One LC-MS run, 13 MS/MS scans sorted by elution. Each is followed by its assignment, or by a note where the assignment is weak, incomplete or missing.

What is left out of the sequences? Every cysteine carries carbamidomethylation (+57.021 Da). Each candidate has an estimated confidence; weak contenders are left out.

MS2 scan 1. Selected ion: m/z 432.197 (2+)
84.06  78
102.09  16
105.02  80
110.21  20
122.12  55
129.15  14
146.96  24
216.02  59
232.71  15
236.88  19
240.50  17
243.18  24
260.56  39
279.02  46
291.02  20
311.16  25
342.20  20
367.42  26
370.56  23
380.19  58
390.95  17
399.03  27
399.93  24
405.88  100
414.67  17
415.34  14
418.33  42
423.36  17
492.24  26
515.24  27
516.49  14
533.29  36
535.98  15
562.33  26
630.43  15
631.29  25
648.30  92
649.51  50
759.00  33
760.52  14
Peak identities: 146.96 y1 +K | 418.33 y3 +RD | 533.29 y4 +D | 648.30 y5 +D | 216.02 b2 +SQ | 129.15 y1-H2O | 515.24 y4-H2O | 631.29 y5-NH3 | 423.36 p-H2O²⁺
Sequence: SQDDRDK [0.95]
Precursor neutral mass: 862.379 Da
Residues the ladder does not order: S1-Q2, R5-D6

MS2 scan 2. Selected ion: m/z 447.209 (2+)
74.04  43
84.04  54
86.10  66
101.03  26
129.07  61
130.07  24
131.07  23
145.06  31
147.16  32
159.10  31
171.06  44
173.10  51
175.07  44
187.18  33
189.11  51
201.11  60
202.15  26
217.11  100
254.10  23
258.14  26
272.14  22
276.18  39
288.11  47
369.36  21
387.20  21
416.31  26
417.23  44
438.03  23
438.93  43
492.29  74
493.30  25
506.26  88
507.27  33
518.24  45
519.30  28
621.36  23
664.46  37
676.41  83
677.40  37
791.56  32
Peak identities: no ion series assigned
Sequence: unknown
Precursor neutral mass: 892.403 Da

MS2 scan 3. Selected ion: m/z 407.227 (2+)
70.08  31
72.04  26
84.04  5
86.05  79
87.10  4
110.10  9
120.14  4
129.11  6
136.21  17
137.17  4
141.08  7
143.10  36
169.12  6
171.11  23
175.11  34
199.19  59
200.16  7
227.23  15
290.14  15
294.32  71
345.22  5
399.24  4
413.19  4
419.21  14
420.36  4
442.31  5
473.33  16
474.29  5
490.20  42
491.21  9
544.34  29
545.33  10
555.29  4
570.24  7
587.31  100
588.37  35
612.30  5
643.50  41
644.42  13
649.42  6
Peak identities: 175.11 y1 +R | 290.14 y2 +D | 419.21 y3 +E | 490.20 y4 +A | 587.31 y5 +P | 294.32 y5²⁺ | 227.23 b2 +IL | 570.24 y5-NH3 | 199.19 a2 | 70.08 Imm-P | 420.36 y3 13C | 491.21 y4 13C | 588.37 y5 13C
Sequence: ILPAEDR [0.90]
Precursor neutral mass: 812.439 Da
Residues the ladder does not order: none

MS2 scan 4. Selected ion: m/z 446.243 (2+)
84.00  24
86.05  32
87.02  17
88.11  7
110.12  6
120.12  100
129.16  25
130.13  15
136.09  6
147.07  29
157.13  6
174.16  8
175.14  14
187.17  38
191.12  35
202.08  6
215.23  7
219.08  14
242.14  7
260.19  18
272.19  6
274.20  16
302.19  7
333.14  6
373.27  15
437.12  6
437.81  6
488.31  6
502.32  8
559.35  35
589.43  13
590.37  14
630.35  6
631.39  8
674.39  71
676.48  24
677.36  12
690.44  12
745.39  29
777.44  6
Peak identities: 147.07 y1 +K | 260.19 y2 +L | 373.27 y3 +I | 488.31 y4 +D | 589.43 y5 +T | 690.44 y6 +T | 777.44 y7 +S | 202.08 b2 +NS | 745.39 b7 | 129.16 y1-H2O | 242.14 y2-H2O | 174.16 a2 | 86.05 Imm-L/I
Sequence: NSTTDILK [0.99]
Precursor neutral mass: 890.471 Da
Residues the ladder does not order: none

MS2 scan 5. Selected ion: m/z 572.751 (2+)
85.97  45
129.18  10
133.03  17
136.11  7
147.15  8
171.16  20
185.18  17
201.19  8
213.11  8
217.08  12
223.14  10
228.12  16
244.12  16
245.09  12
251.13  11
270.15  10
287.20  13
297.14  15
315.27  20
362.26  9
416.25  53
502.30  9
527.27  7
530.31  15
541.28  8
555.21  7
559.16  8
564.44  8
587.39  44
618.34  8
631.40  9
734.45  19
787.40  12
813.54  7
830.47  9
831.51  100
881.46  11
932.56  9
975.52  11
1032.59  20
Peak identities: 133.03 y1 +N | 787.40 y7 | 881.46 b8 | 362.26 y3-NH3 | 217.08 a2 | 85.97 Imm-L/I
Sequence: DEIAHISDMN [0.90]
Precursor neutral mass: 1143.487 Da
Residues the ladder does not order: D1-I3, A4-D8

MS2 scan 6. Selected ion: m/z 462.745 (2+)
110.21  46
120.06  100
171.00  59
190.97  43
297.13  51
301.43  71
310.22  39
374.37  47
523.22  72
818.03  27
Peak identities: 523.22 y4 | 301.43 b3 +SNV
Sequence: SNVTKTM[Oxidation]K [0.90]
Precursor neutral mass: 923.475 Da
Residues the ladder does not order: S1-V3, K5-K8

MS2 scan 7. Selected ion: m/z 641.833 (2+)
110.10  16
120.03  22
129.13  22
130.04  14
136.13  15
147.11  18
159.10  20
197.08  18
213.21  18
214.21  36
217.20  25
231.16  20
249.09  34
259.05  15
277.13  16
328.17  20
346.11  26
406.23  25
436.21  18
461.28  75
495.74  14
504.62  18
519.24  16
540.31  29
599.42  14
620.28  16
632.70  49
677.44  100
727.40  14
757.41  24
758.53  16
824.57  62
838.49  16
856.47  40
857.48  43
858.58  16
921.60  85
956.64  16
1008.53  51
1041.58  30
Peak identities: 147.11 y1 +K | 436.21 y4 +FAA | 599.42 y5 +Y | 727.40 y6 +Q | 1041.58 y8 +WQ | 129.13 y1-H2O | 838.49 y7-NH3 | 214.21 a2 | 632.70 p-H2O²⁺ | 120.03 Imm-F | 136.13 Imm-Y | 159.10 Imm-W
Sequence: QIWQQYFAAK [0.85]
Precursor neutral mass: 1281.651 Da
Residues the ladder does not order: Q1-I2, W3-Q4, F7-A9

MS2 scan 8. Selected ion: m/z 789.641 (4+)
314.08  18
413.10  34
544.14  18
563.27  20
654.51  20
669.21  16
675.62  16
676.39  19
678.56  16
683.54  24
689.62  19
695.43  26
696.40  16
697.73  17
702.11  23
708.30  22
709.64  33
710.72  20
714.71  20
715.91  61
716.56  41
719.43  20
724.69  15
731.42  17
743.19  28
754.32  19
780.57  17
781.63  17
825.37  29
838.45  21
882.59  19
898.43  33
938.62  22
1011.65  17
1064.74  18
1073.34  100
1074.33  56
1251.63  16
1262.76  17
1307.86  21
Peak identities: 413.10 y3 +HEK | 754.32 y6 +HGF | 654.51 y11²⁺ | 683.54 y18³⁺ | 1073.34 y19²⁺ +P | 715.91 y19³⁺ | 314.08 b4 | 898.43 b9 | 1011.65 b10 +I | 825.37 b16²⁺
Sequence: GGQAIVEDQIPPSNLETVPVENNHGFHEK [0.85]
Precursor neutral mass: 3154.535 Da
Residues the ladder does not order: G1-A4, I5-Q9, P12-E16, T17-V18, P19-N23, H24-F26, H27-K29

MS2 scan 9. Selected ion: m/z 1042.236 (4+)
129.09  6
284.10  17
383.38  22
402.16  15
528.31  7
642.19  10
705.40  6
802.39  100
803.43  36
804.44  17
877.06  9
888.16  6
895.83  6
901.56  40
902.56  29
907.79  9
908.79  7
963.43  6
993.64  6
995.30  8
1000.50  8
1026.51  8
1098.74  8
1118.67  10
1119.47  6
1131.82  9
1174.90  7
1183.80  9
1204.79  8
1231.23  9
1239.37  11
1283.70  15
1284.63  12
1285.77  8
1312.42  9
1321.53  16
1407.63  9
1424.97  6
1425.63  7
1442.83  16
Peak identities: 705.40 y7 | 802.39 y8 +P | 402.16 y8²⁺ | 901.56 y9 +V | 1000.50 y10 +V | 1283.70 y13 +PGE | 877.06 y25³⁺ | 1118.67 b20²⁺ | 1239.37 b22²⁺ +QL | 1183.80 b33³⁺ | 803.43 y8 13C | 902.56 y9 13C | 1284.63 y13 13C
Sequence: ETEDVDCPGHGEPDVLKDELQLYGDAPGEVVPSGESGLR [0.90]
Precursor neutral mass: 4164.915 Da
Residues the ladder does not order: E1-D14, V15-L20, Q21-L22, Y23-A26, P27-E29, G34-R39

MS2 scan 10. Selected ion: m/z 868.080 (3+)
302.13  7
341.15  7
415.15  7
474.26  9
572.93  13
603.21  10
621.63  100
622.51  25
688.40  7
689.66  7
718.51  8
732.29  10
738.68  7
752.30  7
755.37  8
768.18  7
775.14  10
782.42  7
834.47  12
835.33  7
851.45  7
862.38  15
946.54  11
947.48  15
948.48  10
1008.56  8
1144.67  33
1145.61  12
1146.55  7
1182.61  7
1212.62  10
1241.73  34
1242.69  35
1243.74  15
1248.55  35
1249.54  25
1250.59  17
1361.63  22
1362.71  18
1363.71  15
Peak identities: 946.54 y8 | 1144.67 y10 +PT | 572.93 y10²⁺ | 1241.73 y11 +P | 621.63 y11²⁺ | 834.47 b6 | 947.48 b7 +L | 1248.55 b10 +GED | 1361.63 b11 +L | 474.26 y4 or b3 | 603.21 b4 or y5 | 862.38 p-H2O³⁺ | 835.33 b6 13C | 948.48 b7 13C | 1145.61 y10 13C | 1249.54 b10 13C | 1362.71 b11 13C
Sequence: RWMEACLGEDLPPTTELEEGLR [0.90]
Precursor neutral mass: 2601.218 Da
Residues the ladder does not order: R1-C6, G8-D10, P13-T14, T15-R22

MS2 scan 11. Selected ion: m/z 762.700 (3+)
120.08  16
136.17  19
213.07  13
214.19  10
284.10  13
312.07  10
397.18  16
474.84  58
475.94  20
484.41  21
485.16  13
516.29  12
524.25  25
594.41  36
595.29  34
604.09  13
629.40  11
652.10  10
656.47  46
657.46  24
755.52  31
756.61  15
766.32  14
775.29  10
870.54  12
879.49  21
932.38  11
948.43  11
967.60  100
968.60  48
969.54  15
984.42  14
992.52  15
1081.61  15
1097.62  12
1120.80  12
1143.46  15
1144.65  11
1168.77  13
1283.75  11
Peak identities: 656.47 y6 | 652.10 y11²⁺ | 984.42 b9 | 1097.62 b10 +L | 1283.75 b11 +W | 932.38 b16²⁺ | 524.25 b4-NH3 | 967.60 b9-NH3 | 120.08 Imm-F | 136.17 Imm-Y | 657.46 y6 13C | 968.60 b9-NH3 13C
Sequence: KFQHTGPGMLWSPYTMGYGK [0.90]
Precursor neutral mass: 2285.078 Da
Residues the ladder does not order: K1-M9, S12-Y14, T15-M16, G17-K20

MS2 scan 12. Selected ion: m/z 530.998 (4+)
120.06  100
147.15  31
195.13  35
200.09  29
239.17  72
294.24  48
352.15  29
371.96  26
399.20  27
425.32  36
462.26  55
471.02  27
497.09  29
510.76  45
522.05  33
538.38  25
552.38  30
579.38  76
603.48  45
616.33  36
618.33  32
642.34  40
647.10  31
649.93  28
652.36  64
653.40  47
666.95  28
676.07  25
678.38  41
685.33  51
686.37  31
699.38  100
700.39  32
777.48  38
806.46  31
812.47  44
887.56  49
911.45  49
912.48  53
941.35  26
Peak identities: 147.15 y1 +K | 618.33 y6 | 777.48 y15²⁺ | 371.96 b8²⁺ | 200.09 a3
Sequence: AGVRPSSSGSAWEACSEAPSK [0.90]
Precursor neutral mass: 2119.963 Da
Residues the ladder does not order: A1-S6, G9-C15, S16-S20

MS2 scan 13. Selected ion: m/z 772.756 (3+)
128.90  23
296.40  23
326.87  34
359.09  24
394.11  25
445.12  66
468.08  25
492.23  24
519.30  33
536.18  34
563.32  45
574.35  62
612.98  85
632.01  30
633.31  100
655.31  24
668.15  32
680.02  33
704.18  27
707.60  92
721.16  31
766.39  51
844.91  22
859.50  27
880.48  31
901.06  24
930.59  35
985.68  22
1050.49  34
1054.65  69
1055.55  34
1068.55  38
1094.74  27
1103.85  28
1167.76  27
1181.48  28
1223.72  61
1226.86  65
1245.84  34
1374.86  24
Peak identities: 359.09 y3 +PSR | 519.30 y4 +C | 1054.65 y9 | 563.32 y10²⁺ +A | 668.15 y12²⁺ +LP | 612.98 b5 | 680.02 b13²⁺ | 468.08 b4-NH3 | 632.01 b12²⁺ or y5 | 1055.55 y9 13C
Sequence: EHAFQITGPLPAPLLVLCPSR [0.99]
Precursor neutral mass: 2315.246 Da
Residues the ladder does not order: E1-Q5, I6-P9, L10-P11, L14-L17, P19-R21

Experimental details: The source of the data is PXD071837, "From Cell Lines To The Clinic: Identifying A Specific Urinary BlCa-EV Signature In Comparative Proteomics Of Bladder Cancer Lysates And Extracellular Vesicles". Sample organism: Homo sapiens. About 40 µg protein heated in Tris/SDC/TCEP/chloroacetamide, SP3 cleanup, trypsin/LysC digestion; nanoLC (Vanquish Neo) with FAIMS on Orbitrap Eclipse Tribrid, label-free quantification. Enzymatic digestion was performed using trypsin. Instrument: Orbitrap Eclipse (fragmentation by HCD). The fragment scans are low resolution (about ±0.5 m/z).